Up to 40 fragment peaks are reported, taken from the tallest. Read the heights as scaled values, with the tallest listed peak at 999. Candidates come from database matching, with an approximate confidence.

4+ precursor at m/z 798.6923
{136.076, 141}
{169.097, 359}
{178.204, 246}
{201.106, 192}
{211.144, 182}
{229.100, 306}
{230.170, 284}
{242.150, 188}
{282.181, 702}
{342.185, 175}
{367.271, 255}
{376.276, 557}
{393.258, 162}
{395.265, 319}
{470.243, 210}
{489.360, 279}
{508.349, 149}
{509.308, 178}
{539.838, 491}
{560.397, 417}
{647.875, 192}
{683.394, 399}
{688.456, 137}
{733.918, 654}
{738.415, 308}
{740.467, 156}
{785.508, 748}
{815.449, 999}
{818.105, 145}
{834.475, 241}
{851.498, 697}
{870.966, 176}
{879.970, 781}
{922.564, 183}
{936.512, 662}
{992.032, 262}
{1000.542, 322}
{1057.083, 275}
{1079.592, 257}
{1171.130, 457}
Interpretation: IPALLNTQPMLQLEYTATDRHPQALK(+229.16)
Conf.: 98%
Could also be: none in contention
Modified residues: a TMT 6/10/11-plex tag on K26
Molecular formula: C140[13C]4H236N37[15N]O41S
Monoisotopic mass: 3190.7375 Da
Precursor mass error: +0.8 ppm
Share of listed intensity explained: 94%
Cleavages seen: 20 of 25
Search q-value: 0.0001
Protein's organism: Mus musculus
Annotation:
* 136.08 = imm. Y
* 169.10 = PA internal
* 201.11 = PM-CO internal
* 211.14 = b2+
* 229.10 = PM internal
* 230.17 = whole tag
* 242.15 = LQ internal
* 282.18 = b3+
* 342.19 = PML internal
* 367.27 = a4+
* 376.28 = y1+
* 393.26 = y5++
* 395.27 = b4+
* 470.24 = QPML internal
* 489.36 = y2+
* 508.35 = b5+
* 509.31 = PALLN internal
* 539.84 = y7++
* 560.40 = y3+
* 647.88 = y9++
* 683.39 = y10++
* 688.46 = y4+
* 733.92 = y11++
* 785.51 = y5+
* 815.45 = y12++
* 834.48 = b8-NH3+
* 851.50 = b8+
* 870.97 = y13-H2O++
* 879.97 = y13++
* 922.56 = y6+
* 936.51 = y14++
* 992.03 = y15-NH3++
* 1000.54 = y15++
* 1057.08 = y16++
* 1079.59 = b10+
* 1171.13 = y18++

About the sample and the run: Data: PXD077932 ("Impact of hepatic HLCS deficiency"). Sample: Mus musculus. Cleavage enzyme: trypsin. Fragmentation was carried out by HCD, with Orbitrap Fusion Lumos as the instrument.